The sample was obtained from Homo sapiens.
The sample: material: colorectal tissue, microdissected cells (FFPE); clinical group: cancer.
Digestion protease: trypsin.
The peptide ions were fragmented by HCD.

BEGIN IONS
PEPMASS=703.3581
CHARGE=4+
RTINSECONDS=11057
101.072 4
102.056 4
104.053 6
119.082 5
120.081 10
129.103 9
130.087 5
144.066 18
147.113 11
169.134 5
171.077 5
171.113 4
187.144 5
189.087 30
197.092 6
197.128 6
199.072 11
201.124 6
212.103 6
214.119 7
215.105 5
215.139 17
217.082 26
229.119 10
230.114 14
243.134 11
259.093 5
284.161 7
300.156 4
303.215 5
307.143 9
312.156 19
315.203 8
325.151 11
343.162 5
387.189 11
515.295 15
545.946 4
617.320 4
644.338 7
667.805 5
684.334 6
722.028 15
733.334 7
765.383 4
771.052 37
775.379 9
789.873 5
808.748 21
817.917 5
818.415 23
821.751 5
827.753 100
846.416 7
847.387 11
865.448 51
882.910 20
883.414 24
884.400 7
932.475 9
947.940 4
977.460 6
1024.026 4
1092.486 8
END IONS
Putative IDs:
- DTLGLFLREGSASTEVLRTEAEQC(cam)K - secure
Calculated monoisotopic mass: 2809.3916 Da
Error: +4.1 ppm
Explained intensity: 58%
Cleavages seen: 10 of 24
Protein match: U5 small nuclear ribonucleoprotein 200 kDa helicase (SNRNP200, O75643)
Neutral mass: 2809.403 Da
Residues whose order the peaks leave open: D1-T2, E9-E15, V16-Q23
Fragment matches: y1 +K = 147.113, y2 +C(cam) = 307.143, y10++ = 617.320, y17++ = 947.940, y18+++ +R = 684.334, y19+++ +L = 722.028, y20+++ +F = 771.052, y21+++ +L = 808.748, y22+++ +G = 827.753, y23+++ +L = 865.448, b2 +DT = 217.082, b4 +LG = 387.189, y1-H2O = 129.103, y1-NH3 = 130.087, b2-H2O = 199.072, b3-H2O = 312.156, a2 = 189.087, int. LG = 171.113, int. TL-CO = 187.144, int. TL-H2O = 197.128, int. EV-CO = 201.124, int. TL = 215.139, int. EV = 229.119, imm. Q = 101.072, imm. E = 102.056, imm. F = 120.081